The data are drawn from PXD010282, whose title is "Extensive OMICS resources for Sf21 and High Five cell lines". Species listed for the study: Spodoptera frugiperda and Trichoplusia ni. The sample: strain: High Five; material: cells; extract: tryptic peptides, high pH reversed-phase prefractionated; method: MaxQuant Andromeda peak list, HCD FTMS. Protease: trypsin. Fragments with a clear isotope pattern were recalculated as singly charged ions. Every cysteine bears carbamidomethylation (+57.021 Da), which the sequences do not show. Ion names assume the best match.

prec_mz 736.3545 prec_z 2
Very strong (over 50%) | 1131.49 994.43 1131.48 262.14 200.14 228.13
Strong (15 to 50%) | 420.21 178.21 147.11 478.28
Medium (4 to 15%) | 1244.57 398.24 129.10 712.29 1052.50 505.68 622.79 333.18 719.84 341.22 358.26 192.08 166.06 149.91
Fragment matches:
mz,ion
147.11,y1 +K
262.14,y2 +N[Deamidated]
333.18,y3 +A
420.21,y4 +S
994.43,y10
1131.49,y11 +H
1244.57,y12 +I
622.79,y12 2+
228.13,b2 +NI
341.22,b3 +I
478.28,b4 +H
1052.50,b10
129.10,y1-H2O
200.14,a2
Possible sequences:
- NIIHGSDSVESAN[Deamidated]K, secure, 98%
Monoisotopic mass: 1470.6951 Da
Error: -0.4 ppm
Bond coverage: 7 of 13
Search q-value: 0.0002
Taxon: Trichoplusia ni